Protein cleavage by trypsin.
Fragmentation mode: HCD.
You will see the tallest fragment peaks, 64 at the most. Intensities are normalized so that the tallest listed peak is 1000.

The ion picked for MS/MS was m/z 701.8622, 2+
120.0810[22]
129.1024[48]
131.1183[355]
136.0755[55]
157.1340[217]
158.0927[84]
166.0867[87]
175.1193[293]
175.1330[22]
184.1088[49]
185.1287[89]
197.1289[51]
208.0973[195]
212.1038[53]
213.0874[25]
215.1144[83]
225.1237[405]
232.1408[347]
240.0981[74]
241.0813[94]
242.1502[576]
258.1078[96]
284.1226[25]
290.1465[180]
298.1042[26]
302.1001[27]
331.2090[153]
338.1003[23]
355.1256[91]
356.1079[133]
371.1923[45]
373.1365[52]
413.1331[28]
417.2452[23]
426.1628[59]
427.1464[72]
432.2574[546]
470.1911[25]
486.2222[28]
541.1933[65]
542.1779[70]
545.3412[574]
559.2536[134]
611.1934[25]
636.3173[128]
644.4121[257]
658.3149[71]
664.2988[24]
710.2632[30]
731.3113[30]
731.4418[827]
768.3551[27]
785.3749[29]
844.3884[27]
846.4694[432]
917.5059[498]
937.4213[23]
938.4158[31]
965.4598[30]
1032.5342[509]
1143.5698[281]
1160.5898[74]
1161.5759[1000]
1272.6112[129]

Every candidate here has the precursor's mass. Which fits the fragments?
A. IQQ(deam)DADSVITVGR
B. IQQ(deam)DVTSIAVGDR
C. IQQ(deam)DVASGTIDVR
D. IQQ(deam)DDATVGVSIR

Final answer: A, IQQ(deam)DADSVITVGR.

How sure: 99%
Interpreted peaks: y1-NH3 (158.0927), y1 (175.1193), y2-NH3 (215.1144), b2-NH3 (225.1237), y2 (232.1408), b2 (242.1502), internal QQ(deam) (258.1078), internal DAD (302.1001), y3 (331.2090), b3 (371.1923), internal QQ(deam)D (373.1365), y4 (432.2574), b4 (486.2222), y5 (545.3412), y12-H2O++ (636.3173), y6 (644.4121), y7 (731.4418), y8 (846.4694), y9 (917.5059), y10 (1032.5342), y11-H2O (1143.5698), y11 (1161.5759), y12-NH3 (1272.6112)